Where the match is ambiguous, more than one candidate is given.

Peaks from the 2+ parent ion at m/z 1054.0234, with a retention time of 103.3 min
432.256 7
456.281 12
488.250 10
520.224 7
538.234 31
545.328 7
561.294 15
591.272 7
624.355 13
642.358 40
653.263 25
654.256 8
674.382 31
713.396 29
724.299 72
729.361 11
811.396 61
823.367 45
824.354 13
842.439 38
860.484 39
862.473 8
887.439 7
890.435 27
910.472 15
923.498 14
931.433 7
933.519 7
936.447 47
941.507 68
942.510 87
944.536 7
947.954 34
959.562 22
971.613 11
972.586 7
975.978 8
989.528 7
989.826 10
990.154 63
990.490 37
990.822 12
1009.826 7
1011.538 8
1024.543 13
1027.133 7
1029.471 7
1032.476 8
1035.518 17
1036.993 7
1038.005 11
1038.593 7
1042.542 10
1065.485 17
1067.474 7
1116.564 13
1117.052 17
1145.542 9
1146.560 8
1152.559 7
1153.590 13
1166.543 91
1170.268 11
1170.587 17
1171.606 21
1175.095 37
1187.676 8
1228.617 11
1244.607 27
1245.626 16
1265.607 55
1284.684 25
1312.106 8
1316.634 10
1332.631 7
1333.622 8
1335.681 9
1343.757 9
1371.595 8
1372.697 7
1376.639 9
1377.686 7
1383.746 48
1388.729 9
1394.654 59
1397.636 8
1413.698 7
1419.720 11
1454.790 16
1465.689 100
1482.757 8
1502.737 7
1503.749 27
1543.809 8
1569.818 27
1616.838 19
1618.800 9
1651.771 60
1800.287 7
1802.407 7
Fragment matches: 456.281 b4, 520.224 y4-H2O, 538.234 y4, 624.355 b5-H2O, 642.358 b5, 653.263 y5, 713.396 b6, 724.299 y6, 823.367 y7, 842.439 b7, 890.435 y15(2+), 923.498 b8-H2O, 936.447 y8, 941.507 b8, 947.954 y16(2+), 1024.543 b9-H2O, 1042.542 b9, 1065.485 y9, 1153.590 b10-H2O, 1166.543 y10, 1171.606 b10, 1265.607 y11, 1284.684 b11, 1376.639 y12-H2O, 1383.746 b12, 1394.654 y12, 1454.790 b13, 1465.689 y13, 1569.818 b14, 1651.771 y14
Proposed peptides:
#1 VIDKWAQ(deam)VTELVADEMMK: 0.99
Elemental formula: C93H151N21O30S2 | Theoretical neutral mass: 2106.0377 Da | Matched intensity: 52% | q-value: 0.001 | Order taken from the database: V1-I2, E15-K18

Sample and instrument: Digestion was done with trypsin. The measurements used LTQ Orbitrap Velos as the mass spectrometer and CID for fragmentation.